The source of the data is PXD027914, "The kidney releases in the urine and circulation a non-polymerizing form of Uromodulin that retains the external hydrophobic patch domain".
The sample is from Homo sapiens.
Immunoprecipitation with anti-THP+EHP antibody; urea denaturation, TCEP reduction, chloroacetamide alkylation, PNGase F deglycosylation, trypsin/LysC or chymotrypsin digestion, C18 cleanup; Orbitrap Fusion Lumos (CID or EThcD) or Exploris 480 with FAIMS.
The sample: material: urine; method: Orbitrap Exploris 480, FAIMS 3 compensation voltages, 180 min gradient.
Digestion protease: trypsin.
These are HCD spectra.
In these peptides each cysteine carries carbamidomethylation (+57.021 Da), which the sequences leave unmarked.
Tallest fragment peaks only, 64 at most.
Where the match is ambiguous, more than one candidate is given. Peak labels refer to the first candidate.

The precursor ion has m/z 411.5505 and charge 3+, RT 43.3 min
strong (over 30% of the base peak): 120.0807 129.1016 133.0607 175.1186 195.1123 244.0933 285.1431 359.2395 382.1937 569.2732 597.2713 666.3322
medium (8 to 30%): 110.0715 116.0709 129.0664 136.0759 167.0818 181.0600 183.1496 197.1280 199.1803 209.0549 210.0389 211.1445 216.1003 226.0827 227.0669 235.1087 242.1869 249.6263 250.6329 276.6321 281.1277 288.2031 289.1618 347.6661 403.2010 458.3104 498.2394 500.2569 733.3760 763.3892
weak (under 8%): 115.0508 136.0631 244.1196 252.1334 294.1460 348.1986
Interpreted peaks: 175.1186 = y1, 289.1618 = y2, 403.2010 = y3, 500.2569 = y4, 250.6329 = y4²⁺, 569.2732 = y5, 285.1431 = y5²⁺, 666.3322 = y6, 763.3892 = y7, 382.1937 = y7²⁺, 244.0933 = b2, 733.3760 = b7, 276.6321 = y5-NH3²⁺, 226.0827 = b2-H2O, 227.0669 = b2-NH3, 216.1003 = a2, 167.0818 = PS[Dehydrated] internal, 183.1496 = LP-CO internal, 195.1123 = PP internal, 211.1445 = LP internal
Putative peptide: DQLLPPS[Dehydrated]PNNR (confidence 90%)
Molecular formula: C53H85N17O17; Calculated monoisotopic mass: 1231.6309 Da; Mass error: -1.0 ppm; Intensity explained: 51%; Bond coverage: 8 of 10; Protein's organism: Homo sapiens; Measured neutral mass: 1231.630 Da; Residues the ladder does not order: D1-Q2